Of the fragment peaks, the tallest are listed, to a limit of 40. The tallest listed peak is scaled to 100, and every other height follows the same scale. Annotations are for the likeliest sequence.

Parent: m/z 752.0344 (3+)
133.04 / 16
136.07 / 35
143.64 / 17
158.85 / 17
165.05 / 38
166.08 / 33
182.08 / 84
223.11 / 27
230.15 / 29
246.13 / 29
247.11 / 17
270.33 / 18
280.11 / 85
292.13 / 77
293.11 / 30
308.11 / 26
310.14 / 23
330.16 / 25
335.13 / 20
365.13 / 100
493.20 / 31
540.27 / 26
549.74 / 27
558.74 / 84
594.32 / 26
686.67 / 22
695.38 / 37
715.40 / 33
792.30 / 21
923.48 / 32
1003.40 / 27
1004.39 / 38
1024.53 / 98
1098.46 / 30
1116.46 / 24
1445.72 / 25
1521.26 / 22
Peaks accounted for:
a1 133.04
immonium Y 136.07
y1 182.08
int(TK) 230.15
a2 280.11
y2-H2O 292.13
y2-NH3 293.11
b2 308.11
y2 310.14
int(LTD) 330.16
b3 365.13
y5 594.32
y6 695.38
b8 792.30
y8 923.48
b10 1003.40
y9 1024.53
b11-H2O 1098.46
b11 1116.46
Best candidate: C[+57.0215]FGPDGTGPNILTDITKGVQY as its M+1 isotope
Estimated probability: 99%
Modified residues: carbamidomethylation on C1 | Elemental formula: C99H153N25O33S | Matched intensity: 61% | Protein: Elongation factor 2 (Eef2, P58252) | Residues: 651-671 | Neutral mass: 2253.081 Da (M+1 peak) | Order not shown by the fragments: C1-F2, P4-G8, P9-N10, D14-I15, K17-V19

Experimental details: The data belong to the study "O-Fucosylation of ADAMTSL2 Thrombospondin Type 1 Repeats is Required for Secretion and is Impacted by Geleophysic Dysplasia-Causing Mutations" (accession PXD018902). organism=Mus musculus. Experimental condition: strain: HEK293T (expression host); material: purified recombinant ADAMTSL2-Myc-6xHis protein. The digesting enzyme was chymotrypsin. For these measurements the instrument was Q Exactive and fragmentation was done by HCD.